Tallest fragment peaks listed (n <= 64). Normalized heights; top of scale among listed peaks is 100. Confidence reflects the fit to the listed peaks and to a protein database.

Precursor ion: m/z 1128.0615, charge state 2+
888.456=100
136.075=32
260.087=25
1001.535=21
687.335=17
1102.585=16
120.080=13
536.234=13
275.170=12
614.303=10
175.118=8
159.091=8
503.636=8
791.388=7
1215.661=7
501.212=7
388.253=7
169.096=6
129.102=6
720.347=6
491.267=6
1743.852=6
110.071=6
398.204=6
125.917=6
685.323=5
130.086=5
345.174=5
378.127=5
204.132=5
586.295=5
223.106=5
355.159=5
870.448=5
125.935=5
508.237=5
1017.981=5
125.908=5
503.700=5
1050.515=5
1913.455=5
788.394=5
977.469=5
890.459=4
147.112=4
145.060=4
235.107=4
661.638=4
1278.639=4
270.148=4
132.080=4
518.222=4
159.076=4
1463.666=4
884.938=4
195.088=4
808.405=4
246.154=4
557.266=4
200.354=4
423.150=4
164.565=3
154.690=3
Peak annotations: 147.112: y1, 204.132: y2, 275.170: y3, 388.253: y4, 491.267: y5, 888.456: y9, 1001.535: y10, 1102.585: y11, 1215.661: y12, 145.060: b2, 260.087: b3, 536.234: b5, 129.102: y1-H2O, 130.086: y1-NH3, 870.448: y9-H2O, 355.159: b4-H2O, 518.222: b5-H2O, 508.237: a5, 169.096: int PA, 398.204: int PATQ, 501.212: int PATQC, 136.075: imm(Y)
Leading candidate: SGDLYTTSSQLTLPATQCLAGK, probability 0.99
Modified residues: none
Chemical formula: C96H159N25O35S
Matched intensity: 57%
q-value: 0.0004
Protein match: Immunoglobulin heavy constant alpha 1 (IGHA1, P01876)
Location: 60-81
Species: Homo sapiens
Specificity: one end was not made by the enzyme
Residues whose order the peaks leave open: S1-G2, L4-Y5, T6-Q10, P14-Q17

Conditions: Species listed for the study: Mycobacterium tuberculosis and Homo sapiens. Proteomic survey of sputum and blood plasma from people with active tuberculosis, latent tuberculosis and healthy individuals, aiming to find biomarkers that distinguish infection outcomes. Recorded for this sample: extract: FASP tryptic digest. The proteins underwent trypsin digestion. MS2 spectra: HCD, acquired on Q Exactive.